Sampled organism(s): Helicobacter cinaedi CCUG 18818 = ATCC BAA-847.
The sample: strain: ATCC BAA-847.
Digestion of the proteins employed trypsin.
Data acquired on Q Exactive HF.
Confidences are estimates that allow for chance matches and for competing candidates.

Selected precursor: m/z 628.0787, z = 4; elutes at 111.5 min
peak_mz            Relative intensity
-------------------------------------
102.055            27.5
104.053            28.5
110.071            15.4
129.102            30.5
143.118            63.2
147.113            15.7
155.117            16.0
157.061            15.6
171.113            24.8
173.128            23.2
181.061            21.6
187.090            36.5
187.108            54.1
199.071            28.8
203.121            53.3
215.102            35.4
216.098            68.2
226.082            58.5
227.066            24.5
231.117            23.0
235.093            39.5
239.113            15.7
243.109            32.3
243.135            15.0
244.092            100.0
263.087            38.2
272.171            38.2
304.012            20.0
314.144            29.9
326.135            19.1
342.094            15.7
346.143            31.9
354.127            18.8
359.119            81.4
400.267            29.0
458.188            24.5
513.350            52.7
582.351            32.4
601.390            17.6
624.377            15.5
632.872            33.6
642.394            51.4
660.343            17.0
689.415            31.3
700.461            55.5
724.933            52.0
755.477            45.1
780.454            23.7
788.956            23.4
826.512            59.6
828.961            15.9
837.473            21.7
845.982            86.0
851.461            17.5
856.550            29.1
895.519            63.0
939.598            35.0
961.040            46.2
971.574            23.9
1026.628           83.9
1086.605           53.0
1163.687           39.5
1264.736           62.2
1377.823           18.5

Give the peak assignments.
272.171,y2
400.267,y3
513.350,y4
642.394,y5
755.477,y6
826.512,y7
939.598,y8
1026.628,y9
1163.687,y10
582.351,y10^2
1264.736,y11
632.872,y11^2
1377.823,y12
689.415,y12^2
724.933,y13^2
788.956,y14^2
845.982,y15^2
895.519,y16^2
961.040,y17^2
244.092,b2
359.119,b3
458.188,b4
624.377,y5-H2O
780.454,y14-NH3^2
837.473,y15-NH3^2
226.082,b2-H2O
227.066,b2-NH3
342.094,b3-NH3
216.098,a2
187.108,int. DV-CO
203.121,int. VM-CO
215.102,int. DV
231.117,int. VM
235.093,int. MM-CO
239.113,int. TH
243.109,int. NQ
243.135,int. LE
263.087,int. MM
314.144,int. NQA
346.143,int. DVM
102.055,imm. E
104.053,imm. M
110.071,imm. H

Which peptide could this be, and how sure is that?
NEDVMMVNQAITHSLALEIKPR - 0.99

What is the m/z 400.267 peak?
m/z 400.267 is due to y3, that is, the last 3 residues (KPR), charge 1+.

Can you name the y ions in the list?
y2, y3, y4, y5, y6, y7, y8, y9, y10, y11, y12, y13, y14, y15, y16 and y17.